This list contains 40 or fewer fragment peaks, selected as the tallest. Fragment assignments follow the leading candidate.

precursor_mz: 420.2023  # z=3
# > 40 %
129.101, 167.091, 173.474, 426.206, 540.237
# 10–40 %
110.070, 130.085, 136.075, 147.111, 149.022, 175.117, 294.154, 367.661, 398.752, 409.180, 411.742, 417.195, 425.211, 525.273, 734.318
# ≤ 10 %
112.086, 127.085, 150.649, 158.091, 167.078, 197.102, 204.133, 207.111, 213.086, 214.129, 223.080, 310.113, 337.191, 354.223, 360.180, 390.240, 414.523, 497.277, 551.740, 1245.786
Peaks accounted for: 175.117 (y1), 425.211 (y3), 540.237 (y4), 734.318 (y5), 367.661 (y5++), 417.195 (y6++), 551.740 (y9++), 214.129 (b2), 426.206 (b4), 525.273 (b5), 360.180 (b6++), 158.091 (y1-NH3), 197.102 (b2-NH3), 294.154 (b3-NH3), 409.180 (b4-NH3), 497.277 (a5), 414.523 (p-NH3+++), 213.086 (internal PD), 310.113 (internal H(cam)D), 110.070 (immonium H), 112.086 (immonium R-NH3), 136.075 (immonium Y)
Top candidate: RGPDVH(cam)DYSR, fairly high, 90%
Calculated mass: 1257.5850 Da | Precursor mass error: +0.0 ppm | Explained intensity: 55% | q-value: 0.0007 | Protein: Type I cytoskeletal 18 (ROHU_030168, A0A498L7I0) | Position in protein: 126-135 | Species: Labeo rohita | Precursor neutral mass: 1257.585 Da | Residues the ladder does not order: P3-D4, Y8-S9

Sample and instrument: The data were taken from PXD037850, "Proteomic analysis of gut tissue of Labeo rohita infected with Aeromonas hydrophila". The specimen is from Labeo rohita. Recorded for this sample: material: intestine tissue; treatment: vehicle (PBS injection); time: 48 hours post infection. Protease used: trypsin. Instrument: Orbitrap Fusion, HCD.